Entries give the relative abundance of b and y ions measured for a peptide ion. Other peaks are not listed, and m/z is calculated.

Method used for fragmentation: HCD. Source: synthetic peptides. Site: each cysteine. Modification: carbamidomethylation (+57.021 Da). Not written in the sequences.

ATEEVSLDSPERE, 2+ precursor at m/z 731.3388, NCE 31
173.09  13 = b2
302.13  8 = b3
304.16  6 = y2
431.18  30 = b4
433.20  1 = y3
530.25  26 = b5
617.28  52 = b6
732.32  42 = y6
845.39  24 = b8
932.42  100 = b9
1031.50  32 = y9
1160.54  17 = y10
1289.59  9 = y11

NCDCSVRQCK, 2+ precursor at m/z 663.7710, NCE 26
147.11  33 = y1
275.08  67 = b2
390.11  50 = b3
469.22  50 = y7++
526.73  33 = y8++
591.30  50 = y4
606.75  100 = y9++
777.40  33 = y6
892.34  33 = b7
937.43  83 = y7
1020.40  33 = b8
1052.46  100 = y8

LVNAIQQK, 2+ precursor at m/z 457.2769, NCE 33
147.11  6 = y1
213.16  35 = b2
275.17  17 = y2
327.20  9 = b3
398.24  5 = b4
403.23  22 = y3
516.31  23 = y4
587.35  21 = y5
701.39  100 = y6
800.46  15 = y7

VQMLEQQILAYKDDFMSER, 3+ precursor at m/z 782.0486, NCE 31
175.12  12 = y1
228.13  100 = b2
304.16  2 = y2
359.17  18 = b3
391.19  8 = y3
472.26  3 = b4
514.23  6 = y8++
522.23  6 = y4
595.76  6 = y9++
601.30  2 = b5
631.28  12 = y10++
669.30  23 = y5
687.82  9 = y11++
744.36  9 = y12++
784.33  15 = y6
808.39  7 = y13++
872.42  14 = y14++
899.36  26 = y7
936.94  28 = y15++
977.48  1 = b16++
993.49  28 = y16++
1027.45  21 = y8
1059.01  43 = y17++
1123.04  1 = y18++
1190.51  29 = y9
1261.55  38 = y10
1374.64  37 = y11
1487.72  12 = y12
1615.78  4 = y13

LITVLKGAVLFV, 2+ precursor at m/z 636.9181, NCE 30
118.09  17 = y1
227.18  43 = b2
265.15  100 = y2
328.22  13 = b3
378.24  4 = y3
427.29  21 = b4
540.38  13 = b5
668.47  6 = b6
733.46  11 = y7
796.53  23 = b8
846.54  11 = y8
895.60  53 = b9
945.61  6 = y9
1008.68  68 = b10
1046.66  42 = y10
1155.75  6 = b11

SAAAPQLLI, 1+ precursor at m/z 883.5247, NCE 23
230.11  1 = b3
301.15  3 = b4
398.20  2 = b5
526.26  9 = b6
583.38  100 = y5
639.35  42 = b7
654.42  13 = y6
725.46  4 = y7
752.43  55 = b8

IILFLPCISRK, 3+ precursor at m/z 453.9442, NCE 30
227.18  25 = b2
332.18  2 = y5++
340.26  2 = b3
380.71  65 = y6++
390.25  4 = y3
437.25  21 = y7++
487.33  1 = b4
503.33  6 = y4
510.79  7 = y8++
567.33  11 = y9++
623.87  3 = y10++
663.36  11 = y5
760.41  100 = y6
873.50  16 = y7
1020.57  7 = y8

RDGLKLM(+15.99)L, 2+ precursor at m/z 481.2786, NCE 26
132.10  12 = y1
272.14  12 = b2
279.14  76 = y2
342.21  24 = b6++
392.22  24 = y3
415.73  94 = b7++
442.24  24 = b4
520.32  9 = y4
570.34  88 = b5
683.42  100 = b6
690.42  9 = y6
805.45  6 = y7
830.46  3 = b7